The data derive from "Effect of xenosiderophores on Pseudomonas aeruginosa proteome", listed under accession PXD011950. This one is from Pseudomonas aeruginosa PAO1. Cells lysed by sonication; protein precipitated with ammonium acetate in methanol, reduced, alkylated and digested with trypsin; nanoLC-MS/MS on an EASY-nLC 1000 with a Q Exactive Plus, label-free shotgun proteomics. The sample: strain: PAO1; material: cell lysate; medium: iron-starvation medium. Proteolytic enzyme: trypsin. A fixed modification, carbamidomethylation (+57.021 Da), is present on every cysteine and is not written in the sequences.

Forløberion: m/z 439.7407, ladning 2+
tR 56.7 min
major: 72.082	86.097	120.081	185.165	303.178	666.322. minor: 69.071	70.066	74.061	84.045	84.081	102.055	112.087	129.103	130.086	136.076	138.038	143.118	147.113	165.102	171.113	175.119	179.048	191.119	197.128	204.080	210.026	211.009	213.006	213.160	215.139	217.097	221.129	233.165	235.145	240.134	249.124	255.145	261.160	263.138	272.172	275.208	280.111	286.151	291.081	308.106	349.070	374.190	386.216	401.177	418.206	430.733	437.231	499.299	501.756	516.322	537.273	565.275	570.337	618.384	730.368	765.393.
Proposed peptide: IVTFDQR, confident
Modified residues: none
Mass error: +1.2 ppm
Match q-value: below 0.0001
Protein's organism: Pseudomonas aeruginosa
Precursor neutral mass: 877.467 Da
Order not fixed by the main ion series: none
What each peak is: 72.082: Imm-V; 74.061: Imm-T; 84.045: Imm-Q-NH3; 86.097: Imm-L/I; 112.087: Imm-R-NH3; 120.081: Imm-F; 175.119: y1; 185.165: a2; 213.160: b2; 221.129: int. TF-CO; 249.124: int. TF; 286.151: y2-NH3; 303.178: y2; 374.190: y6-H2O²⁺; 401.177: y3-NH3; 418.206: y3; 430.733: parent-H2O²⁺; 565.275: y4; 666.322: y5; 765.393: y6
Probable second peptide in the scan: FCALNPR, 2+, precursor 439.22. Ions: 272.172: y2; 308.106: b2; 386.216: y3; 499.299: y4; 570.337: y5; 730.368: y6